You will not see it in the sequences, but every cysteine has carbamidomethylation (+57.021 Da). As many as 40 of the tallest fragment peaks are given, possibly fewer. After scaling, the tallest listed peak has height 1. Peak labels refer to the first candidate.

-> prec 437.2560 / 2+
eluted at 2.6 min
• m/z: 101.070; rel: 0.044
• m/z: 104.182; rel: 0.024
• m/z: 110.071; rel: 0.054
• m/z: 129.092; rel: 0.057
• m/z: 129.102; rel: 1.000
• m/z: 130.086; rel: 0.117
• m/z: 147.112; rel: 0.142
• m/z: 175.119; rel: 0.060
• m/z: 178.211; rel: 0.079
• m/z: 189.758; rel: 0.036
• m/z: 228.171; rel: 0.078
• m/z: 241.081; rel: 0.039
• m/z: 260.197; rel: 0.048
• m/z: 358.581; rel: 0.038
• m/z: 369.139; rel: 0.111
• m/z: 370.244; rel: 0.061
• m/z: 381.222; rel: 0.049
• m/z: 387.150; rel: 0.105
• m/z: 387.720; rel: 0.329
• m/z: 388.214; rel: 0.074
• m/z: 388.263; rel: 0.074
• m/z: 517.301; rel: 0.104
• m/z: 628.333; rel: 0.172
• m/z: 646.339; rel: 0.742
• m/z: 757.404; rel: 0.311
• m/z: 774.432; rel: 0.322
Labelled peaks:
y1 +K 147.112
y2 +L 260.197
y4 +EQ 517.301
y5 +E 646.339
y6 +K 774.432
y6 2+ 387.720
b2 +VK 228.171
y1-H2O 129.102
y1-NH3 130.086
y3-H2O 370.244
y5-H2O 628.333
y6-NH3 757.404
int. EEQ-H2O 369.139
int. EEQ 387.150
immonium Q 101.070
Best match: VKEEQLK, probability 99%
Monoisotopic mass: 872.4967 Da
Precursor error: +0.8 ppm
Explained intensity: 86%
Backbone bonds with an ion: 5 of 6
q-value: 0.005

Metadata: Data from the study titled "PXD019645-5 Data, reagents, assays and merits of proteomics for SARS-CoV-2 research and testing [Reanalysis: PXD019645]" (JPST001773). Protein cleavage by trypsin. Analysis was carried out on Orbitrap Fusion Lumos.